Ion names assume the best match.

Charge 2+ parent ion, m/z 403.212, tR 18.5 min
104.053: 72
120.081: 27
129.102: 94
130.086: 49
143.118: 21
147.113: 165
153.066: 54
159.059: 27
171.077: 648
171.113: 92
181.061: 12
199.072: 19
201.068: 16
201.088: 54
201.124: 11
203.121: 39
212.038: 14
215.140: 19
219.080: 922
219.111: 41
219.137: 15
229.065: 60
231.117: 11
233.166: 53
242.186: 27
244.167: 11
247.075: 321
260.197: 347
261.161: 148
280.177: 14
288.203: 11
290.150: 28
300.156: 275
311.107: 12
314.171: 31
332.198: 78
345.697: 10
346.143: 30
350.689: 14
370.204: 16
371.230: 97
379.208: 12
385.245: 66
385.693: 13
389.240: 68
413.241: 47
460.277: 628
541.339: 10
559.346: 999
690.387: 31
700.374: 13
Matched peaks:
147.113  y(1)+
260.197  y(2)+
389.240  y(3)+
460.277  y(4)+
559.346  y(5)+
280.177  y(5)++
690.387  y(6)+
345.697  y(6)++
247.075  b(2)+
346.143  b(3)+
129.102  y(1)-H2O+
130.086  y(1)-NH3+
242.186  y(2)-H2O+
371.230  y(3)-H2O+
541.339  y(5)-H2O+
229.065  b(2)-H2O+
219.080  a(2)+
143.118  int(VA-CO)
171.113  int(VA)
201.088  int(AE)
203.121  int(MV-CO)
231.117  int(MV)
300.156  int(VAE)
314.171  int(AEI)
413.241  int(VAEI)
104.053  imm M
Leading candidate: DMVAEIK, very high
Modified residues: none
Chemical formula: C34H60N8O12S
Monoisotopic mass: 804.4051 Da
Intensity explained: 77%
Neutral mass: 804.409 Da

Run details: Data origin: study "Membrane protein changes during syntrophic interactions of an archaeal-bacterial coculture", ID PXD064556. Organisms in this study: Nitratidesulfovibrio vulgaris str. Hildenborough and Methanococcus maripaludis S2. Conditions of this sample: treatment: monoculture; material: whole cells; medium: CCMA medium, anaerobic, 37 °C; time: stationary phase. Protein digestion was performed with trypsin. Spectra were recorded on Orbitrap Exploris 480 using HCD fragmentation.